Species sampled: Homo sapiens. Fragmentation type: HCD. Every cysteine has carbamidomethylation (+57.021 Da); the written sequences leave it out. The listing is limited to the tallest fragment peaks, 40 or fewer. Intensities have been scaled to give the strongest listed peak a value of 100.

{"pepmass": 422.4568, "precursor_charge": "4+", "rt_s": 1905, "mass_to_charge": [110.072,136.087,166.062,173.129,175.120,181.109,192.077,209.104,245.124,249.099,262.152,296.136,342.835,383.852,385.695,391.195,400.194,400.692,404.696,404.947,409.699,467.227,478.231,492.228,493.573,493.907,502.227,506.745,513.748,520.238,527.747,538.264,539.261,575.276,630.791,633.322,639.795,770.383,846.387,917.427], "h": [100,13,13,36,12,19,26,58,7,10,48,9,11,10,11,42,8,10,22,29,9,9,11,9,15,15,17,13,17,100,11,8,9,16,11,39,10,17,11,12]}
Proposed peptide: AHSIEHNQHIEESR
Confidence: secure
Modifications: none | Mass error: +6.6 ppm | Backbone bonds with an ion: 12 of 13 | Protein match: Protein Smaug homolog 1 (SAMD4A, Q9UPU9) | Position in protein: 110-123 | Observed mass: 1685.798 Da
Ions assigned: 110.072 = imm. H, 175.120 = y(1), 181.109 = a(2), 209.104 = b(2), 245.124 = y(2)-NH3, 262.152 = y(2), 296.136 = b(3), 383.852 = y(9) 3+, 385.695 = y(6) 2+, 391.195 = y(3), 404.696 = y(13) 4+, 404.947 = y(13) 4+ iso1, 467.227 = internal HSIE, 493.573 = y(12) 3+, 493.907 = y(12) 3+ iso1, 502.227 = y(4)-H2O, 506.745 = y(8) 2+, 520.238 = y(4), 527.747 = b(9) 2+, 538.264 = b(5), 539.261 = y(13) 3+, 575.276 = y(9) 2+, 630.791 = y(10)-H2O 2+, 633.322 = y(5), 639.795 = y(10) 2+, 770.383 = y(6), 917.427 = b(8)